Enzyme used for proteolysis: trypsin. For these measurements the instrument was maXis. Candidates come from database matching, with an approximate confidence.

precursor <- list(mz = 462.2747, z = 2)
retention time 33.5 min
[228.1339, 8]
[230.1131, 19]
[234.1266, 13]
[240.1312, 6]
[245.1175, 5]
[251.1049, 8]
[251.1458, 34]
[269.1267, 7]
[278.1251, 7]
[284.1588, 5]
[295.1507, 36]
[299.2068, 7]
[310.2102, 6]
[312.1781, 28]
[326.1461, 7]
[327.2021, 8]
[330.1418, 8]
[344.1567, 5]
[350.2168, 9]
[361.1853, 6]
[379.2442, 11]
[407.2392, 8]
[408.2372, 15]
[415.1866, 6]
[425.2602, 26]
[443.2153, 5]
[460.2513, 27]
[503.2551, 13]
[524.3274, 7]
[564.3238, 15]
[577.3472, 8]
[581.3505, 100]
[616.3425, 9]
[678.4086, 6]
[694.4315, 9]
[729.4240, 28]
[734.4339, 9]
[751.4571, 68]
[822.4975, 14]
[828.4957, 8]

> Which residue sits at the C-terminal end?
Residue: arginine (R).

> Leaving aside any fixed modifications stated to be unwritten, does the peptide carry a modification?
Nope.

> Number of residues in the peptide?
It has 9 residues.

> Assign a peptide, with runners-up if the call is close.
1. TAGLGVIHR (prob. 99%)

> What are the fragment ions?
internal GLG: 228.1339
b3: 230.1131
y2-NH3: 295.1507
y2: 312.1781
internal GLGV: 327.2021
internal VIH: 350.2168
internal GVIH: 407.2392
y3-NH3: 408.2372
y3: 425.2602
y4: 524.3274
y5-NH3: 564.3238
y5: 581.3505
y6: 694.4315
y7-NH3: 734.4339
y7: 751.4571
y8: 822.4975